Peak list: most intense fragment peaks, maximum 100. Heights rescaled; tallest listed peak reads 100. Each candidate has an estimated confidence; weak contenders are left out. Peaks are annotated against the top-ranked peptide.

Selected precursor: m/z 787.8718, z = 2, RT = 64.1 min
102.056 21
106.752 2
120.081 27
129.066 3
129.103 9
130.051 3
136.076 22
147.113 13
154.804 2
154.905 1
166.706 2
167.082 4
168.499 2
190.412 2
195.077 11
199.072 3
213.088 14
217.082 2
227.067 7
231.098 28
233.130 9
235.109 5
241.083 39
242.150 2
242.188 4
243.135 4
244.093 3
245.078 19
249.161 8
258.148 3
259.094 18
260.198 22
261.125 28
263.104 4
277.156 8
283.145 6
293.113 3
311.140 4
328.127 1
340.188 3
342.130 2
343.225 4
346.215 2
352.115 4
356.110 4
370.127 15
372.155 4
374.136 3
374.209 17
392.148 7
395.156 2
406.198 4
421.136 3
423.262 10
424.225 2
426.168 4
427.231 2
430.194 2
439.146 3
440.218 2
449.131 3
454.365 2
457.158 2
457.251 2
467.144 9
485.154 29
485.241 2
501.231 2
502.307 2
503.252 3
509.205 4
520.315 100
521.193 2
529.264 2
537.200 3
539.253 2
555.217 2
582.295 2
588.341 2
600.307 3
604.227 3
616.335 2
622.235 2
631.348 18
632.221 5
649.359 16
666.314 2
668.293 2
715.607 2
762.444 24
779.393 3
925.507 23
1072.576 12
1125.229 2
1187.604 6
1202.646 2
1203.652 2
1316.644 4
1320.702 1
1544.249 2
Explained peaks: 147.113 = y1, 260.198 = y2, 423.262 = y3, 520.315 = y4, 649.359 = y5, 762.444 = y6, 925.507 = y7, 1072.576 = y8, 1187.604 = y9, 1316.644 = y10, 259.094 = b2, 129.103 = y1-H2O, 242.188 = y2-H2O, 502.307 = y4-H2O, 631.348 = y5-H2O, 241.083 = b2-H2O, 370.127 = b3-H2O, 485.154 = b4-H2O, 632.221 = b5-H2O, 102.056 = a1, 231.098 = a2, 217.082 = int EN(+0.98)-CO, 227.067 = int EN(+0.98)-H2O, 233.130 = int PY-CO, 235.109 = int N(+0.98)F-CO, 243.135 = int LE, 245.078 = int EN(+0.98), 249.161 = int YL-CO, 261.125 = int PY, 263.104 = int N(+0.98)F, 277.156 = int YL, 283.145 = int FY-CO, 311.140 = int FY, 340.188 = int LEP, 374.136 = int EN(+0.98)F-H2O, 374.209 = int PYL, 392.148 = int EN(+0.98)F, 406.198 = int YLE, 424.225 = int FYL, 426.168 = int N(+0.98)FY, 503.252 = int YLEP, 521.193 = int EEN(+0.98)F, 539.253 = int N(+0.98)FYL, 120.081 = imm. F, 136.076 = imm. Y
Top hit: EEEN(+0.98)FYLEPYLK, firm, 99%
Modified residues: deamidation on N4
Share of listed intensity explained: 80%
Bond coverage: 10 of 11
Source protein: Cytochrome b-c1 complex subunit 7 (UQCRB, P14927)
Residues: 85-96
Residues the ladder does not order: none

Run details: The sample derives from Homo sapiens. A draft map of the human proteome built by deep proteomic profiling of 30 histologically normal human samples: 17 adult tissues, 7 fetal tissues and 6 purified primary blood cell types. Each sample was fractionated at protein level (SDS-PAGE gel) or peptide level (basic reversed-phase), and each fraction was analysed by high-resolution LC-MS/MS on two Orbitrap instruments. Conditions of this sample: clinical group: histologically normal; time: adult; material: heart; extract: basic reversed-phase peptide fractionation; method: basic reversed-phase fractionation, LTQ Orbitrap Velos; fraction: 14. Fragmentation technique: HCD.